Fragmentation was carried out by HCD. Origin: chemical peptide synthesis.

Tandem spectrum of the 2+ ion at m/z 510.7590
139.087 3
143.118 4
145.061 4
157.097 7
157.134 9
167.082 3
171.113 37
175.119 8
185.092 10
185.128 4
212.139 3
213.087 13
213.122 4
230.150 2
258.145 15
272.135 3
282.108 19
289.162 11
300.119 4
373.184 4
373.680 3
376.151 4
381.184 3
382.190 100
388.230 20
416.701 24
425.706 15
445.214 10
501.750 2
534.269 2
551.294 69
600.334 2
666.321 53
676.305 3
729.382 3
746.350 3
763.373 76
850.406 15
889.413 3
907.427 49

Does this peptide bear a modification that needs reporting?
The answer is no.

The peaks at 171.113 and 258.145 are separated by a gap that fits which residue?
The gap equals 87.032 and corresponds to serine (S), which has a residue mass of 87.032.

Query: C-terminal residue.
R (arginine).

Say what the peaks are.
y1 (175.12) | y2 (289.16) | y3 (388.23) | y4 (551.29) | y5 (666.32) | y6 (763.37) | y6++ (382.19) | y7 (850.41) | y7++ (425.71) | y8 (907.43) | b2 (171.11) | b3 (258.15) | y2-NH3 (272.14) | y4-NH3 (534.27) | y6-NH3 (746.35) | y6-H2O++ (373.18) | y6-NH3++ (373.68) | y7-H2O++ (416.70) | y8-H2O (889.41) | y8-H2O++ (445.21) | a2 (143.12) | a3 (230.15) | p-H2O++ (501.75) | int GS (145.06) | int SP-CO (157.10) | int SP-H2O (167.08) | int SP (185.09) | int PD (213.09) | int SPD-H2O (282.11) | int SPD (300.12) | int PDY (376.15)

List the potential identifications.
LGSPDYVNR (0.99)

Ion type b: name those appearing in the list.
b2 and b3.

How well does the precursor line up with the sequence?
Calc. m/z 510.7591, error -0.2 ppm.

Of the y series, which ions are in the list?
y1, y2, y3, y4, y5, y6, y7 and y8.

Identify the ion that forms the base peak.
The ion at m/z 382.190 is y6++, corresponding to the last 6 residues (PDYVNR), charge 2+.